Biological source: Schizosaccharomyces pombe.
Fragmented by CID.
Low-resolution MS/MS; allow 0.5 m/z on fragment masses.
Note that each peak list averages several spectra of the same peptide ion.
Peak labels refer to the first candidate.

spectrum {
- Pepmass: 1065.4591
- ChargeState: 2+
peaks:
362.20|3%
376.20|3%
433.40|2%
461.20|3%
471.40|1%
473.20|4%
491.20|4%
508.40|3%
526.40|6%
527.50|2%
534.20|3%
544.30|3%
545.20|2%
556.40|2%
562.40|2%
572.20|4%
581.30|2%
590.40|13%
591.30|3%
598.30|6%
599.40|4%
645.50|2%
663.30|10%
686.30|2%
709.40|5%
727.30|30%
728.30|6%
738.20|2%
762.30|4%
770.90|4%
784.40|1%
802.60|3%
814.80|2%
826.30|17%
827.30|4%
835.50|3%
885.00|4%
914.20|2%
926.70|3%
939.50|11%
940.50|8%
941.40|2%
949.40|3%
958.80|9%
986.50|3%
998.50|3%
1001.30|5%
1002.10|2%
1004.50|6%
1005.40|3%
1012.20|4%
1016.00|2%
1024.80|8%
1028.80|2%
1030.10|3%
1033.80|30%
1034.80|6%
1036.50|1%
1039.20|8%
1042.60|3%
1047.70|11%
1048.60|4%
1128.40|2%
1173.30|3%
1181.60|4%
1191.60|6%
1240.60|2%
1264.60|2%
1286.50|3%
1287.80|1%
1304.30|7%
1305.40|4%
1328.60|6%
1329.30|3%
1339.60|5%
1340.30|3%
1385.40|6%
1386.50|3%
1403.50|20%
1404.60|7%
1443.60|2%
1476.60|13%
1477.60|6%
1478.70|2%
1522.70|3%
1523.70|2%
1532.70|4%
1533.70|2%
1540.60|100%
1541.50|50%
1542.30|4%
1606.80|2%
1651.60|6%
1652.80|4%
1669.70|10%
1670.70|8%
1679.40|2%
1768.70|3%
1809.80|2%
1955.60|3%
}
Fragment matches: 362.20 = b3, 461.20 = b4, 562.40 = a5, 572.20 = b5-18, 590.40 = b5, 598.30 = y4, 709.40 = y5-18, 727.30 = y5, 728.30 = y5 iso1, 770.90 = y12^2+, 826.30 = y6, 827.30 = y6 iso1, 835.50 = y13^2+, 885.00 = y14^2+, 939.50 = y7, 940.50 = y7 iso1, 949.40 = b8, 958.80 = y15^2+, 1016.00 = y16^2+, 1181.60 = y9, 1191.60 = b10, 1286.50 = b11-18, 1328.60 = y10, 1403.50 = b12, 1404.60 = b12 iso1, 1443.60 = y11, 1522.70 = y12-18, 1532.70 = b13, 1533.70 = b13 iso1, 1540.60 = y12, 1541.50 = y12 iso1, 1669.70 = y13, 1670.70 = y13 iso1, 1768.70 = y14, 1955.60 = b16
Best hit: VDM[+15.9949]VEPDM[+15.9949]IELVEM[+15.9949]EM[+15.9949]R - very strong, 99%
Mods: oxidation on M3, oxidation on M8, oxidation on M14 and oxidation on M16; Monoisotopic mass: 2128.9037 Da; Share of listed intensity explained: 58%; Cleavages seen: 13 of 16; Protein: Elongation factor Tu, mitochondrial (tuf1, Q9Y700); Residues: 179-195; Organism: Schizosaccharomyces pombe; Residues whose order the peaks leave open: I9-E10, M14-M16